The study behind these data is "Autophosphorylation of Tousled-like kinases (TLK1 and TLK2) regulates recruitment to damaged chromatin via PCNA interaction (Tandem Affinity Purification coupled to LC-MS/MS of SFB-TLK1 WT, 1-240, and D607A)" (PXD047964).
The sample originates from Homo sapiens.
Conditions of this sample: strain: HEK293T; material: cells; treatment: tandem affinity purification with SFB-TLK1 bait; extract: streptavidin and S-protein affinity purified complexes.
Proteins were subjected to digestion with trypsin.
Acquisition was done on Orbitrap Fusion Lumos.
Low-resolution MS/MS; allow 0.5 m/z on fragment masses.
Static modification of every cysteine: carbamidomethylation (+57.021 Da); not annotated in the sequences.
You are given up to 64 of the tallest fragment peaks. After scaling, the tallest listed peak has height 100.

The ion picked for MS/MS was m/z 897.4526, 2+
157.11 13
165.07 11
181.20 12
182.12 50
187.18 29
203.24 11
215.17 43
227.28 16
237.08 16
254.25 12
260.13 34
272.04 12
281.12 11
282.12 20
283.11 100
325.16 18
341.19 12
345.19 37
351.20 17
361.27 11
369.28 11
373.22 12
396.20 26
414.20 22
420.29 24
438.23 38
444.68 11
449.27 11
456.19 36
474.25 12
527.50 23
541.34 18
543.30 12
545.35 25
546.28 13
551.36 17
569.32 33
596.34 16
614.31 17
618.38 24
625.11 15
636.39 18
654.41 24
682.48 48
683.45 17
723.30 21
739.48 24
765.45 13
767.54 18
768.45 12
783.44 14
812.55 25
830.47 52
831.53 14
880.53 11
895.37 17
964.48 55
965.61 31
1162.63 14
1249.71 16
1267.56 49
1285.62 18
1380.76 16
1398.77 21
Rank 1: MAGLTASPTPPSSSIITY
Confidence: 99%
PTMs: none; Chemical formula: C79H128N18O27S; Error: -0.6 ppm; Explained intensity: 47%; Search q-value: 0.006; Protein: Serine/threonine-protein kinase tousled-like 1 (TLK1, Q9UKI8); Species: Homo sapiens; Neutral mass: 1792.891 Da
Assignments: 165.07: y1-17; 182.12: y1; 203.24: b2; 260.13: b3; 283.11: y2; 345.19: a4; 373.22: b4; 396.20: y3; 456.19: b5-18; 474.25: b5; 545.35: b6; 596.34: y5; 614.31: b7-18; 830.47: b9; 831.53: b9 isotope; 964.48: y9; 965.61: y9 isotope; 1162.63: y11; 1249.71: y12; 1267.56: b14-18; 1285.62: b14; 1380.76: b15-18; 1398.77: b15